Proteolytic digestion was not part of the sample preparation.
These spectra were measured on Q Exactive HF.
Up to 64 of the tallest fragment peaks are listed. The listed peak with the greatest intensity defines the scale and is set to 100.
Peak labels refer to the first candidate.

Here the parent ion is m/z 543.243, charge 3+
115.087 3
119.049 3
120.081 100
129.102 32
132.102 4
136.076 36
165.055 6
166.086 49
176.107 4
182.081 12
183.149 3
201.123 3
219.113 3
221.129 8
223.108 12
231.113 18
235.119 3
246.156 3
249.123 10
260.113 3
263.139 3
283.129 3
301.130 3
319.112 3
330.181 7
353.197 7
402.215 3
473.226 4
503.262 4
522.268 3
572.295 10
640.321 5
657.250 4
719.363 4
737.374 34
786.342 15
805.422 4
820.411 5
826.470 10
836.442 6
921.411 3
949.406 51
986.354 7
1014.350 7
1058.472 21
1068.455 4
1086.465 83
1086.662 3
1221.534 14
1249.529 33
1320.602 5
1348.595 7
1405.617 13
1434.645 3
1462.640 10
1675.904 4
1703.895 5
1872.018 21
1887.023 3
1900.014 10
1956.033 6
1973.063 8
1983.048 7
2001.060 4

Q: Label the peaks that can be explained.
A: 120.081: imm. F, 1086.465: b8, 949.406: b7, 166.086: y1, 136.076: imm. Y, 1249.529: b9, 1058.472: a8, 786.342: b6, 1221.534: a9, 1405.617: b11, 223.108: y2, 1462.640: b12, 1348.595: b10, 1320.602: a10, 1068.455: b8-H2O, 921.411: a7, 301.130: internal-YH, 263.139: internal-YV, 1434.645: a12

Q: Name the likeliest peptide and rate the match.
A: RYYSSEYHYVGGF
Posterior probability: 99%
Likely co-fragmented peptide: FTVPHTHVF, charge 2, m/z 542.78; its peaks: 249.123: b2, 402.215: y3, 503.262: y4, 640.321: y5, 737.374: y6, 820.411: b7, 836.442: y7